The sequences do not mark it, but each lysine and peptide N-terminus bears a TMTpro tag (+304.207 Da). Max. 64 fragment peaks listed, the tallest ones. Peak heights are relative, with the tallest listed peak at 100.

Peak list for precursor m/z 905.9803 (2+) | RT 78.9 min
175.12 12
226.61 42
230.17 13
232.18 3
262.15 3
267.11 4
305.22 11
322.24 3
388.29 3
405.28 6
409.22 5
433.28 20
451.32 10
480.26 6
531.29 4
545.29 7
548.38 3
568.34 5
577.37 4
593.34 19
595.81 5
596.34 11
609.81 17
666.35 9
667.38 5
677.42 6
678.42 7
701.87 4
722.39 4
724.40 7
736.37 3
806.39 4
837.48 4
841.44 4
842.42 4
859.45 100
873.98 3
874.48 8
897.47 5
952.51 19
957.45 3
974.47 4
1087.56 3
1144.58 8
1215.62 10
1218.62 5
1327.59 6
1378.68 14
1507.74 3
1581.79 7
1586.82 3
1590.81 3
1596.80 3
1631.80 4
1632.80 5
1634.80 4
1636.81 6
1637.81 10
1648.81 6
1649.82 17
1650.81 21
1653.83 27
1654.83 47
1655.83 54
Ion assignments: 175.12 [y1 +R] | 262.15 [y2 +S] | 409.22 [y3 +F] | 480.26 [y4 +A] | 593.34 [y5 +L] | 722.39 [y6 +E] | 859.45 [y7 +H] | 974.47 [y8 +D] | 1087.56 [y9 +L] | 1144.58 [y10 +G] | 1215.62 [y11 +A] | 1378.68 [y12 +Y] | 433.28 [b1 +Q] | 596.34 [b2 +Y] | 667.38 [b3 +A] | 724.40 [b4 +G] | 837.48 [b5 +L] | 952.51 [b6 +D] | 545.29 [b7²⁺ +H] | 1218.62 [b8 +E] | 609.81 [b8²⁺] | 666.35 [b9²⁺ +L] | 701.87 [b10²⁺ +A] | 841.44 [y7-H2O] | 842.42 [y7-NH3] | 957.45 [y8-NH3] | 405.28 [a1] | 568.34 [a2] | 897.47 [precursor-NH3²⁺] | 267.11 [internal HE] | 305.22 [intact tag]
First choice: QYAGLDHELAFSR
ID confidence: high, 99%
Alternative assignments: n/a
Formula: C75[13C]7H124N20[15N]2O24
Calculated monoisotopic mass: 1809.9334 Da
Explained intensity: 49%
Bond coverage: 12 of 12
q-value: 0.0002
Taxon: Mus musculus
Precursor neutral mass: 1809.946 Da

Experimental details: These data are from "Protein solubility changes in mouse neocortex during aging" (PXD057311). The sample is from Mus musculus. The protein sample was treated with trypsin for digestion. For these measurements the instrument was Orbitrap Exploris 480 and fragmentation was done by HCD.